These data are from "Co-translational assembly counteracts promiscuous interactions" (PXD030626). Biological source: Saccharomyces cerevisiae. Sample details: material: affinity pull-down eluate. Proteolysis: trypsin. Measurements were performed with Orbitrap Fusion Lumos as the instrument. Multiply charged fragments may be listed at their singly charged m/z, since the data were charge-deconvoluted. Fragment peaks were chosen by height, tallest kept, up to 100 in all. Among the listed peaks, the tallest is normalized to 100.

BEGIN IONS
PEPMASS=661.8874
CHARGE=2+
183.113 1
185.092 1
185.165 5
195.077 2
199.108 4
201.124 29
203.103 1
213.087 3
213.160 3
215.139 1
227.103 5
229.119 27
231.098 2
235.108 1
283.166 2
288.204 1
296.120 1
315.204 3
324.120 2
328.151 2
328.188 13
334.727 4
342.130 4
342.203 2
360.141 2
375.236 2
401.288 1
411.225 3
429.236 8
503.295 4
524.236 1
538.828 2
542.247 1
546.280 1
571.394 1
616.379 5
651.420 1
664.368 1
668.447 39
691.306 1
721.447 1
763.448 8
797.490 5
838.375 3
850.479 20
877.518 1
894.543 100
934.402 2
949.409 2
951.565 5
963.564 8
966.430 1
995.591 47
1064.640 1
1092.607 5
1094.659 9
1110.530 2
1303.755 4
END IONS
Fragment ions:
mz,ion
894.543,y8
995.591,y9
668.447,y6
201.124,a2
229.119,b2
328.188,b3
1094.659,y10
429.236,b4
227.103,PE internal
797.490,y7
185.165,LV-CO internal
199.108,TP internal
334.727,y6++
213.160,LV internal
411.225,b4-H2O
538.828,y10-H2O++
328.151,TPE internal
401.288,y3
288.204,y2
651.420,y6-NH3
571.394,y5
877.518,y8-NH3
Match: DLVTPEPGLLIR
Match confidence: almost certain, 99%
Modifications: none
Molecular formula: C60H103N15O18
Monoisotopic mass: 1321.7606 Da
Cleavages seen: 8 of 11
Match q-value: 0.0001
Protein's organism: Saccharomyces cerevisiae